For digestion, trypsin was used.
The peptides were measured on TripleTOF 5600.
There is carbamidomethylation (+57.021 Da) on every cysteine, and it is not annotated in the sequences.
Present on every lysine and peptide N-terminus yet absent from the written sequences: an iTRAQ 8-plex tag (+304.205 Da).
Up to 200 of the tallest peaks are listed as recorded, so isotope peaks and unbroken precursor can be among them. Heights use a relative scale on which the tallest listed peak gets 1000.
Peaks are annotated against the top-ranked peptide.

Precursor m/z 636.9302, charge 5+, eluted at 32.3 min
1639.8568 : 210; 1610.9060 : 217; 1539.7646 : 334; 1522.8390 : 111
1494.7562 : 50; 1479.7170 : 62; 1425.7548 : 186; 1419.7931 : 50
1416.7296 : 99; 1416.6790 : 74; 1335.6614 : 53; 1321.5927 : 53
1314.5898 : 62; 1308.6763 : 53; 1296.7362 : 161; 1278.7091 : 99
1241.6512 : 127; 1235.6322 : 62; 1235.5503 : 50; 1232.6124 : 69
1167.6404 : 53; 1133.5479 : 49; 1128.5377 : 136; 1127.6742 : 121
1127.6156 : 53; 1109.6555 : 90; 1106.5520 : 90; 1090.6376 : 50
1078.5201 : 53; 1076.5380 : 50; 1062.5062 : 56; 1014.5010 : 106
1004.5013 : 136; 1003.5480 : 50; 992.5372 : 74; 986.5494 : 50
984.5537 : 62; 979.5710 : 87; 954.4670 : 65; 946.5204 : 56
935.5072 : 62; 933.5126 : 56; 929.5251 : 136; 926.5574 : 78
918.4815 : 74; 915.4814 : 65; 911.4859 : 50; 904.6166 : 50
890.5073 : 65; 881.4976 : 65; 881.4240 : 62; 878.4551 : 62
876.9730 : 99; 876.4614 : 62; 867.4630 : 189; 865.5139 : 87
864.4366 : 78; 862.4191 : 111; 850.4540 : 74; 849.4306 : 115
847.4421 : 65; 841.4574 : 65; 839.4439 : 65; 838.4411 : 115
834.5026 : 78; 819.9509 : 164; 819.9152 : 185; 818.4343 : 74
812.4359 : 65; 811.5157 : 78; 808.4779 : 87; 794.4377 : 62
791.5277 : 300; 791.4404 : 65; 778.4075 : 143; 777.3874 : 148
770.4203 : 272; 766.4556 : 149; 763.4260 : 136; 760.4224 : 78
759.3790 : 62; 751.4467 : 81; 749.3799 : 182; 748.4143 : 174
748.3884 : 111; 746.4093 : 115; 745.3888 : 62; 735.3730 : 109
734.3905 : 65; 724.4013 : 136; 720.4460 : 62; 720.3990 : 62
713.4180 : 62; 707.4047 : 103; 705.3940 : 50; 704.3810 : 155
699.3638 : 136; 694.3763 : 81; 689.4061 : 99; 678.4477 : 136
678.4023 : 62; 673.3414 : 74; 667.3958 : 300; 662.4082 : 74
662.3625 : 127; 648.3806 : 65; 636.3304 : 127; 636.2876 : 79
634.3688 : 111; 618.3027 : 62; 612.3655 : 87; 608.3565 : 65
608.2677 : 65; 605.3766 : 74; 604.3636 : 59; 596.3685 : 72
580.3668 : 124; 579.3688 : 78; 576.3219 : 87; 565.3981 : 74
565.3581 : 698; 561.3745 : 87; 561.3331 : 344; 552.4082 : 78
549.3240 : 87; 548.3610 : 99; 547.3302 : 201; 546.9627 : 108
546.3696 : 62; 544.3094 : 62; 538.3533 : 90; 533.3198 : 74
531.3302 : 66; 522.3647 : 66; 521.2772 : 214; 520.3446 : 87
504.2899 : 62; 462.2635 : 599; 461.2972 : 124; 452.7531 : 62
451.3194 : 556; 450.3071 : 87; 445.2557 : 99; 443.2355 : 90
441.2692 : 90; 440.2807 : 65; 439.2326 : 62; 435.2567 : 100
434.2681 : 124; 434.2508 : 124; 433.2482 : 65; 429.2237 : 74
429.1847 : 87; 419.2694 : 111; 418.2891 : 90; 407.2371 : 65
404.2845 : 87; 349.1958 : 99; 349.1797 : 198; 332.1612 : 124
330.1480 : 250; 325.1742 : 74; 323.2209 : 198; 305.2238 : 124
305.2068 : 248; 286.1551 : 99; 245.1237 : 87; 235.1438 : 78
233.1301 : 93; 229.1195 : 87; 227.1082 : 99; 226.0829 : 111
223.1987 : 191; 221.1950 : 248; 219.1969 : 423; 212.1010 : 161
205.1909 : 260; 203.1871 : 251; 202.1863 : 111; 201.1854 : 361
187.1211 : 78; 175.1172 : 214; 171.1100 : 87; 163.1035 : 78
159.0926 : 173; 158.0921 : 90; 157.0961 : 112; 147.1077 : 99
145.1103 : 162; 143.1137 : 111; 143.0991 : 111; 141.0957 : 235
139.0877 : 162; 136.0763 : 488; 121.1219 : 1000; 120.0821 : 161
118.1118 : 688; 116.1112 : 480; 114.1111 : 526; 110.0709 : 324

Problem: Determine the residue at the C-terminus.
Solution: Arginine, i.e. R.

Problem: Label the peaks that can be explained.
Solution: [(175.1172, "y1"), (349.1797, "y3"), (462.2635, "y4"), (561.3331, "y5"), (724.4013, "y6"), (838.4411, "y7"), (521.2772, "b2"), (634.3688, "b3"), (748.4143, "b4"), (443.2355, "b5(2+)"), (1014.5010, "b6"), (1128.5377, "b7"), (1241.6512, "b8"), (673.3414, "b13(3+)"), (749.3799, "b15(3+)"), (1416.7296, "b20(2+)"), (158.0921, "y1-NH3"), (245.1237, "y2-NH3"), (332.1612, "y3-NH3"), (544.3094, "y5-NH3"), (867.4630, "b5-H2O"), (1494.7562, "b22-H2O(2+)"), (110.0709, "imm H"), (136.0763, "imm Y"), (114.1111, "tag reporter"), (116.1112, "tag reporter"), (118.1118, "tag reporter"), (121.1219, "tag reporter"), (839.4439, "y7+i")]

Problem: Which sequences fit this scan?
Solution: TDLNHENLKGGDDLDPNYVLSSR
Confidence in the match: 99%
Not ruled out: none close

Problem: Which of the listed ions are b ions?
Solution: b2, b3, b4, b5, b6, b7, b8, b13, b15 and b20.

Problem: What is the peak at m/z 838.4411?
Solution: m/z 838.4411 represents y7, namely the last 7 residues (NYVLSSR), charge 1+.

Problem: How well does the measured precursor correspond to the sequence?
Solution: Using the theoretical m/z of 636.9334, one obtains an error of -5.1 ppm.